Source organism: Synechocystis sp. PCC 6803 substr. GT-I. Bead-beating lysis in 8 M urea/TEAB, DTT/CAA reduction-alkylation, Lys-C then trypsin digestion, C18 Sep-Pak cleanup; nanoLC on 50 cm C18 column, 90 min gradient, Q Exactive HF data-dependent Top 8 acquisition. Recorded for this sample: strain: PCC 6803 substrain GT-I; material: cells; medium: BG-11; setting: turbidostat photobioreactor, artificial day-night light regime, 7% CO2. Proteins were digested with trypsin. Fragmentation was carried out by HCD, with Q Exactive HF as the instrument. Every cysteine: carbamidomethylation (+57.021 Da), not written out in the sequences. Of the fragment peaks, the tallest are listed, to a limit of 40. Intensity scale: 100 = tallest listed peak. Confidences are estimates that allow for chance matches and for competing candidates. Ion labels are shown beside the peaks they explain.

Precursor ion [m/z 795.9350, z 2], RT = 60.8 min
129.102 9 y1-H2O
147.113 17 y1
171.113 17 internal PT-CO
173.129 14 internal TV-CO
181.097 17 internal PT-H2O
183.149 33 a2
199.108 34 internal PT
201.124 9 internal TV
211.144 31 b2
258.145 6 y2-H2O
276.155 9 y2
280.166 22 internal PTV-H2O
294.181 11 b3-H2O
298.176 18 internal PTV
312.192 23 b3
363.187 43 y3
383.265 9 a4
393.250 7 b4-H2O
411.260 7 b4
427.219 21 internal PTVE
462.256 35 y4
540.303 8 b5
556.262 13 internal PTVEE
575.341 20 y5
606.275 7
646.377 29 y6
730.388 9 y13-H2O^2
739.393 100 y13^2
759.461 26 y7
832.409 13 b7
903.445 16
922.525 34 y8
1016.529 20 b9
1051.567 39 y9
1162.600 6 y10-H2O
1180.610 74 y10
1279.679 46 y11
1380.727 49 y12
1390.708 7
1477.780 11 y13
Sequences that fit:
* IPTVEEYLAIVSEK	99%
Modifications: none
Bonds covered: 13 of 13
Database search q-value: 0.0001
Source protein: Aconitate hydratase B (acnB, P74582)
Neutral mass: 1589.855 Da
Order not fixed by the main ion series: none